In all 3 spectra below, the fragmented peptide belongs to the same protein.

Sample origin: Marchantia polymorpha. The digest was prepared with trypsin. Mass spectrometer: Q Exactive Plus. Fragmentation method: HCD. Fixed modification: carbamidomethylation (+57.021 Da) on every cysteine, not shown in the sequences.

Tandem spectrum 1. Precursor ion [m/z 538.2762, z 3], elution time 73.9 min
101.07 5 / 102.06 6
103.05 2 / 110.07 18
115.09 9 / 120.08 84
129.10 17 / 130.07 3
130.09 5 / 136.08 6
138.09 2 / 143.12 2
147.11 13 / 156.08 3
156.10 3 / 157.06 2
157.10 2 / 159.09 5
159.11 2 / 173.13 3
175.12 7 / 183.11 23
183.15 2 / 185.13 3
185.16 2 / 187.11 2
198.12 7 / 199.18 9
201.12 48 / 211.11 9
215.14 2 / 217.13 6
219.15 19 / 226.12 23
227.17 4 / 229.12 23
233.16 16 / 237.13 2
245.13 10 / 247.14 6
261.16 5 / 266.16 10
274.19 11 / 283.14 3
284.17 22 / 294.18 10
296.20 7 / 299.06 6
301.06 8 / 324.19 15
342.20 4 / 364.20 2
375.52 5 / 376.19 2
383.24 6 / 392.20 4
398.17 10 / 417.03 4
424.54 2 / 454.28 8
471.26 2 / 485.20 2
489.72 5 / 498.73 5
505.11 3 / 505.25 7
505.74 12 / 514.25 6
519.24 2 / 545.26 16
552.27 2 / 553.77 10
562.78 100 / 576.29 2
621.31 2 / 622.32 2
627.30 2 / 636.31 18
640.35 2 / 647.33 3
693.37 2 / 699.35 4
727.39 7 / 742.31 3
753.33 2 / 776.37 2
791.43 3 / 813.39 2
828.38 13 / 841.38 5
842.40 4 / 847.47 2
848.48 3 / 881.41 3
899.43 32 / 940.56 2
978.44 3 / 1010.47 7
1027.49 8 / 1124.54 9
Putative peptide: EVIFPQGDSWAVHK
Reliability: 99%
Labelled peaks:
m/z 147.11: y1
m/z 284.17: y2
m/z 383.24: y3
m/z 454.28: y4
m/z 640.35: y5
m/z 727.39: y6
m/z 364.20: y6++
m/z 899.43: y8
m/z 1027.49: y9
m/z 514.25: y9++
m/z 1124.54: y10
m/z 562.78: y10++
m/z 636.31: y11++
m/z 424.54: y11+++
m/z 229.12: b2
m/z 342.20: b3
m/z 129.10: y1-H2O
m/z 130.09: y1-NH3
m/z 266.16: y2-H2O
m/z 1010.47: y9-NH3
m/z 505.25: y9-H2O++
m/z 505.74: y9-NH3++
m/z 553.77: y10-H2O++
m/z 627.30: y11-H2O++
m/z 211.11: b2-H2O
m/z 324.19: b3-H2O
m/z 471.26: b4-H2O
m/z 102.06: a1
m/z 201.12: a2
m/z 198.12: int. PQ-CO
m/z 217.13: int. FP-CO
m/z 226.12: int. PQ
m/z 233.16: int. IF-CO
m/z 237.13: int. VH
m/z 245.13: int. FP
m/z 261.16: int. IF
m/z 283.14: int. PQG
m/z 398.17: int. PQGD
m/z 485.20: int. PQGDS
m/z 101.07: immonium Q
m/z 110.07: immonium H
m/z 120.08: immonium F
m/z 159.09: immonium W

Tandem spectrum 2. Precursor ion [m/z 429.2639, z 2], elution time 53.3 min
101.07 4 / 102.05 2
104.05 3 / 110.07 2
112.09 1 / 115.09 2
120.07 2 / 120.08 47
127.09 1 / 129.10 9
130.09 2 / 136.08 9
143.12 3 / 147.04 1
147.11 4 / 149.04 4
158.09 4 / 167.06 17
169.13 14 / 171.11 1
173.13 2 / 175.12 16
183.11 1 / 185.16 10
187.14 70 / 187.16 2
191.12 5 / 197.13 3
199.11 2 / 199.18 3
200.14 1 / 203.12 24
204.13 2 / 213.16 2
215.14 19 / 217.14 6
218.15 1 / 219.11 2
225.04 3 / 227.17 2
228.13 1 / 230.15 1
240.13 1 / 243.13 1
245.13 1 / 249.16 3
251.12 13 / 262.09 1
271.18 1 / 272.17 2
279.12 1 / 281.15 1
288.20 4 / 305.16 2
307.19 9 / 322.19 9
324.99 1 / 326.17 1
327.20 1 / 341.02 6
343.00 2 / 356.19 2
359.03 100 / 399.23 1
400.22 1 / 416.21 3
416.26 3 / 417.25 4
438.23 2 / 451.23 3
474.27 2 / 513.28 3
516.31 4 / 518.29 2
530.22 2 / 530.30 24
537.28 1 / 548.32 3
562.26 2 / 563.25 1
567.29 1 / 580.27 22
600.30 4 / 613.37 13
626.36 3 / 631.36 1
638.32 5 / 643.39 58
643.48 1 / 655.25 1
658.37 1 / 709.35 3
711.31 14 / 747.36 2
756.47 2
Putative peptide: TLLNQLR
Reliability: 99%
Labelled peaks:
m/z 175.12: y1
m/z 288.20: y2
m/z 416.26: y3
m/z 530.30: y4
m/z 643.39: y5
m/z 756.47: y6
m/z 215.14: b2
m/z 158.09: y1-NH3
m/z 271.18: y2-NH3
m/z 399.23: y3-NH3
m/z 513.28: y4-NH3
m/z 626.36: y5-NH3
m/z 197.13: b2-H2O
m/z 187.14: a2
m/z 356.19: int. LNQ
m/z 101.07: immonium Q
m/z 112.09: immonium R-NH3

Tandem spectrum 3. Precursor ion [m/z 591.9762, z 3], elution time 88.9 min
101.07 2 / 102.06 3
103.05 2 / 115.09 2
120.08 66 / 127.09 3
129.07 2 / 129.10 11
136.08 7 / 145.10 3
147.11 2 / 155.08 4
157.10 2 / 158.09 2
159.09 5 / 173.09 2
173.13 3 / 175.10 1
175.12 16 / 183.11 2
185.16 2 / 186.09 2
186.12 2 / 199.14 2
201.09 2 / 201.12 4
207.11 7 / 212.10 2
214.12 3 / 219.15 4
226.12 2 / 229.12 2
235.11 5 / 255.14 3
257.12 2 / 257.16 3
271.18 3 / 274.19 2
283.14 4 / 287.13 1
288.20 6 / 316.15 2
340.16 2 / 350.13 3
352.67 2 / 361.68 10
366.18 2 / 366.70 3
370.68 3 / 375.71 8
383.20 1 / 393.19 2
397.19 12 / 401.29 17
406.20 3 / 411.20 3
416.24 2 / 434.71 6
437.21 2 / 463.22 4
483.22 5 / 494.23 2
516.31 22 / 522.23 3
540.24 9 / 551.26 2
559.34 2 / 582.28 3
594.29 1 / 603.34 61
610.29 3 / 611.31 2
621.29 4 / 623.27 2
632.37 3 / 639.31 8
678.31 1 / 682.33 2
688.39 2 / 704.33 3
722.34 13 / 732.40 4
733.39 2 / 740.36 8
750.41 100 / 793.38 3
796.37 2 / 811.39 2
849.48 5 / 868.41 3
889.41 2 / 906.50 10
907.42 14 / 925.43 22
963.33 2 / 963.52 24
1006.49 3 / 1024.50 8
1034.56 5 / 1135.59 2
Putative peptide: GPGAGAEVTAGGVFSDLLR
Reliability: 99%
Labelled peaks:
m/z 175.12: y1
m/z 288.20: y2
m/z 401.29: y3
m/z 516.31: y4
m/z 603.34: y5
m/z 750.41: y6
m/z 375.71: y6++
m/z 849.48: y7
m/z 906.50: y8
m/z 963.52: y9
m/z 1034.56: y10
m/z 155.08: b2
m/z 212.10: b3
m/z 283.14: b4
m/z 340.16: b5
m/z 411.20: b6
m/z 540.24: b7
m/z 639.31: b8
m/z 740.36: b9
m/z 811.39: b10
m/z 868.41: b11
m/z 925.43: b12
m/z 1024.50: b13
m/z 158.09: y1-NH3
m/z 271.18: y2-NH3
m/z 732.40: y6-H2O
m/z 733.39: y6-NH3
m/z 366.70: y6-H2O++
m/z 416.24: y7-H2O++
m/z 393.19: b6-H2O
m/z 522.23: b7-H2O
m/z 621.29: b8-H2O
m/z 722.34: b9-H2O
m/z 793.38: b10-H2O
m/z 907.42: b12-H2O
m/z 1006.49: b13-H2O
m/z 127.09: a2
m/z 255.14: a4
m/z 101.07: int. GA-CO
m/z 129.07: int. GA
m/z 129.10: int. GV-CO
m/z 145.10: int. TA-CO
m/z 157.10: int. GV
m/z 173.09: int. TA
m/z 173.13: int. VT-CO
m/z 183.11: int. VT-H2O
m/z 186.09: int. GAG
m/z 201.09: int. AE
m/z 201.12: int. VT
m/z 207.11: int. FS-CO
m/z 214.12: int. GGV
m/z 226.12: int. PGA
m/z 229.12: int. EV
m/z 235.11: int. FS
m/z 257.12: int. GAGA
m/z 287.13: int. TAGG
m/z 316.15: int. SDL
m/z 350.13: int. FSD
m/z 463.22: int. FSDL
m/z 483.22: int. PGAGAE
m/z 102.06: immonium E
m/z 120.08: immonium F

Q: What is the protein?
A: ACT domain-containing protein (AXG93_3491s1010, A0A176VPN1).

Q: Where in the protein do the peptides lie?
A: EVIFPQGDSWAVHK (90-103), TLLNQLR (591-597), GPGAGAEVTAGGVFSDLLR (910-928).

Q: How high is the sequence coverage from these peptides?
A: 40 of 937 residues covered (4%).